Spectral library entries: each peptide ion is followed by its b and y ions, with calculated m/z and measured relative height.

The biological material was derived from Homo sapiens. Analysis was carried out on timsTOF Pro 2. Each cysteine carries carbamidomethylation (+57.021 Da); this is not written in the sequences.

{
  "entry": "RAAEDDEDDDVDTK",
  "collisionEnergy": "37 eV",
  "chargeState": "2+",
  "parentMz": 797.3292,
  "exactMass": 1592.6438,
  "peaks": [[228.146, 1, "b2+"], [248.160, 100, "y2+"], [299.183, 11, "b3+"], [363.187, 59, "y3+"], [428.225, 24, "b4+"], [462.256, 35, "y4+"], [543.252, 34, "b5+"], [577.283, 36, "y5+"], [658.279, 43, "b6+"], [692.310, 19, "y6+"], [787.322, 29, "b7+"], [807.337, 1, "y7+"], [902.349, 31, "b8+"], [936.379, 13, "y8+"], [1017.376, 30, "b9+"], [1051.406, 13, "y9+"], [1132.402, 80, "b10+"], [1166.433, 3, "y10+"], [1231.471, 26, "b11+"], [1295.476, 1, "y11+"], [1346.498, 64, "b12+"], [1366.513, 5, "y12+"], [1437.550, 2, "y13+"], [1447.546, 8, "b13+"]]
}

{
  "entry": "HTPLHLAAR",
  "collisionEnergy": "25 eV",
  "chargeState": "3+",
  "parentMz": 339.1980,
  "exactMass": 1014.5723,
  "peaks": [[317.193, 81, "y3+"], [430.277, 70, "y4+"], [449.251, 100, "b4+"], [567.336, 36, "y5+"], [680.420, 62, "y6+"]]
}

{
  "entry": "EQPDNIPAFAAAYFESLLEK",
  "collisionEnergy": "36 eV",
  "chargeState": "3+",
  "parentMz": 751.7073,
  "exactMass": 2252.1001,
  "peaks": [[584.231, 44, "b5+"], [589.356, 82, "y5+"], [697.315, 82, "b6+"], [778.903, 100, "y14++"], [865.467, 30, "y7+"], [1028.530, 68, "y8+"], [1099.567, 22, "y9+"]]
}